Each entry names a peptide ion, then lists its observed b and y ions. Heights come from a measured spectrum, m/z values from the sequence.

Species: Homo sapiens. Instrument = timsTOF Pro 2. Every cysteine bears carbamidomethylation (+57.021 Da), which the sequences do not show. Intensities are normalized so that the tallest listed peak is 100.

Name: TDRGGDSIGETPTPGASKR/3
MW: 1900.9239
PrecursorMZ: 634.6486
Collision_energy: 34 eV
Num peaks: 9
308.182 62 y6^2
494.720 66 b10^2
602.253 100 b6
615.357 76 y6
689.285 42 b7
813.458 14 y8
859.390 70 b9
988.433 38 b10
1100.569 14 y11

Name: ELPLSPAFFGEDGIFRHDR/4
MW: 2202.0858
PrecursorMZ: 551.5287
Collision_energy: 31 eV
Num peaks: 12
340.187 51 b3
427.205 57 y3
450.744 42 y7^2
508.257 42 y8^2
572.778 73 y9^2
601.289 96 y10^2
674.823 100 y11^2
748.357 50 y12^2
783.876 44 y13^2
832.402 54 y14^2
875.918 49 y15^2
900.480 36 y7

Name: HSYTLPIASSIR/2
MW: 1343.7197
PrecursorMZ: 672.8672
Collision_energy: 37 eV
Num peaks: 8
388.162 36 b3
489.209 22 b4
602.293 53 b5
743.441 100 y7
856.525 42 y8
957.573 27 y9
1120.636 27 y10
1207.668 38 y11

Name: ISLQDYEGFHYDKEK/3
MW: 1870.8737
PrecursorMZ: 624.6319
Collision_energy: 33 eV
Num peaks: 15
404.250 82 y3
512.248 100 y8^2
519.277 37 y4
576.770 62 y9^2
658.301 55 y10^2
682.341 44 y5
715.815 62 y11^2
779.844 60 y12^2
819.400 34 y6
836.386 50 y13^2
879.902 71 y14^2
966.468 55 y7
1023.489 36 y8
1152.532 66 y9
1430.622 18 y11

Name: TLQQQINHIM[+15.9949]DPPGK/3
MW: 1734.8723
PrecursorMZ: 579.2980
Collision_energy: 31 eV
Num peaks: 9
301.187 59 y3
398.240 58 y4
512.748 71 y9^2
633.319 42 y11^2
660.302 61 y6
669.827 38 b11^2
697.348 100 y12^2
773.386 34 y7
910.445 50 y8

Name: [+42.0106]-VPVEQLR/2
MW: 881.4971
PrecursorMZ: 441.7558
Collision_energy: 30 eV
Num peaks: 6
288.203 11 y2
338.207 24 b3
416.262 18 y3
545.304 100 y4
595.309 18 b5
708.393 23 b6

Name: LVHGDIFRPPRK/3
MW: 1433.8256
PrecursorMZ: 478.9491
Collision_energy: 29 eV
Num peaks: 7
350.219 38 b3
497.319 36 y4
514.804 45 y8^2
543.314 62 y9^2
611.844 81 y10^2
635.351 36 b6
661.378 100 y11^2

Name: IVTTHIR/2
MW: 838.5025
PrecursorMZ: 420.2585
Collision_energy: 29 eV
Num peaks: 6
213.160 12 b2
425.262 22 y3
526.310 41 y4
552.314 4 b5
627.357 100 y5
726.426 25 y6

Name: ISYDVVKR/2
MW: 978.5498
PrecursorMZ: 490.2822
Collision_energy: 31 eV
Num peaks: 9
303.214 29 y2
402.282 34 y3
479.214 23 b4
501.351 45 y4
578.282 22 b5
616.378 53 y5
779.441 100 y6
805.445 17 b7
866.473 65 y7